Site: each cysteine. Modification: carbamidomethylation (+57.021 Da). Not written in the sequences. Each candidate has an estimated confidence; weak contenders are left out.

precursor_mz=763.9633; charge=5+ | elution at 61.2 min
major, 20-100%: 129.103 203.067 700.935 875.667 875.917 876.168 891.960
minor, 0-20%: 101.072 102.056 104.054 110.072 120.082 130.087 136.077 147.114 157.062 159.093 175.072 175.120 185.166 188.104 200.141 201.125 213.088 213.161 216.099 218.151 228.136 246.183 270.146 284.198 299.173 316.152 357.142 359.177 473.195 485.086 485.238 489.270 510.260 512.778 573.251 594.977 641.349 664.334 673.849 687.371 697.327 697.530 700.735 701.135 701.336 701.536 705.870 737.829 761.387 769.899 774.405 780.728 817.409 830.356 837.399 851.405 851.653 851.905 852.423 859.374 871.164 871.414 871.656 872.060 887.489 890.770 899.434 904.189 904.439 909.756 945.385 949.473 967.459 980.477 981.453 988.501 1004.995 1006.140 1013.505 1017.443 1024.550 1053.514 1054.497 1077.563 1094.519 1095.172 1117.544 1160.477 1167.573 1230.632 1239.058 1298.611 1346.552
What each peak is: y1 (147.114), y2 (218.151), y5 (489.270), y7 (687.371), y8 (774.405), y9 (887.489), y10 (1024.550), y10^2 (512.778), y13^2 (641.349), y14^2 (705.870), y15^2 (769.899), y17^2 (891.960), y17^3 (594.977), y18^2 (949.473), y19^2 (1013.505), y21^3 (780.728), y24^3 (852.423), y25^3 (890.770), y27^3 (967.459), y33^5 (700.735), b2 (203.067), b3 (316.152), b11^2 (573.251), y1-18 (129.103), y1-17 (130.087), y2-18 (200.141), y2-17 (201.125), y15-17^2 (761.387), y19-17^2 (1004.995), a2 (175.072), internal-GSA (216.099), internal-PTA (270.146), internal-PGSD (357.142), internal-PGSDK (485.238), Q immonium (101.072), E immonium (102.056), H immonium (110.072), F immonium (120.082), W immonium (159.093), y33^5 iso1 (700.935), y33^5 iso2 (701.135), y33^5 iso3 (701.336)
Rank 1: SDLPGSDKDTEDGSAWKQDPFQESGLHLSPTAAEAK as its M+1 isotope - probable
Mods: none | Formula: C163H248N44O62 | Calculated mass: 3813.7606 Da | Bonds covered: 19 of 35 | Protein match: Na(+)/H(+) exchange regulatory cofactor NHE-RF2 (NHERF2, Q15599) | Taxon: Homo sapiens | Precursor neutral mass: 3814.780 Da (M+1 peak)

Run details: Origin (species): Homo sapiens. Recorded for this sample: material: kidney tissue; method: LC-MS/MS, Q Exactive HF. Proteins were cut into peptides with trypsin. Fragment ions were generated by HCD.